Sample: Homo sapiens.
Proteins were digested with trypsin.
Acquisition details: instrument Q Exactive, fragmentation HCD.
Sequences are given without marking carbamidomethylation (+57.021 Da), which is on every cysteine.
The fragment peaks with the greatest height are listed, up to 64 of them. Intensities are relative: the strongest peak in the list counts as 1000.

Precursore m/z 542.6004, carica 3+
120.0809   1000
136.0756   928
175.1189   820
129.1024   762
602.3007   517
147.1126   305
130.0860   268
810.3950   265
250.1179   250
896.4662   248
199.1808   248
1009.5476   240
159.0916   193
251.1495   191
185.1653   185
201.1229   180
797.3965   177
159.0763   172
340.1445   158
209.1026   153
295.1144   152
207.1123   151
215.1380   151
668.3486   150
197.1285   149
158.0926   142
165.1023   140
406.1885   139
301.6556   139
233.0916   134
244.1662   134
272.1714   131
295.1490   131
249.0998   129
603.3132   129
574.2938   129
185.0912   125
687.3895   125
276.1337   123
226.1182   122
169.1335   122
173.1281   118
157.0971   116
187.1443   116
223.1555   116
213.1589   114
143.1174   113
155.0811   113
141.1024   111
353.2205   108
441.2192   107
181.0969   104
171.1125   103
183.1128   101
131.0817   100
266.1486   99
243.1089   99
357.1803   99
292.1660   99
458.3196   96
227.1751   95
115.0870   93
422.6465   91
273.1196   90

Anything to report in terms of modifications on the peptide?
No, none.

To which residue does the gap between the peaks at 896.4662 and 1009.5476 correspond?
Peak-to-peak difference 113.0814; matches leucine or isoleucine (L/I), residue mass 113.0841.

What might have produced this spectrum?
{"NYMAHLVEVQHER": "very high"}

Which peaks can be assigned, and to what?
136.0756 [imm(Y)]; 175.1189 [y(1)]; 250.1179 [a(2)]; 896.4662 [y(7)]; 1009.5476 [y(8)]; 797.3965 [y(6)]; 340.1445 [int. MAH]; 668.3486 [y(5)]; 158.0926 [y(1)-NH3]; 276.1337 [y(4)-H2O++]; 441.2192 [y(3)]; 357.1803 [int. EVQ]

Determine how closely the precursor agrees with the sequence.
Referenced to the computed m/z of 542.5999, the error is +0.8 ppm.

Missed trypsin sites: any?
It has none.

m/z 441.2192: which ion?
The annotation at m/z 441.2192 is y(3), which stands for the last 3 residues (HER), charge 1+.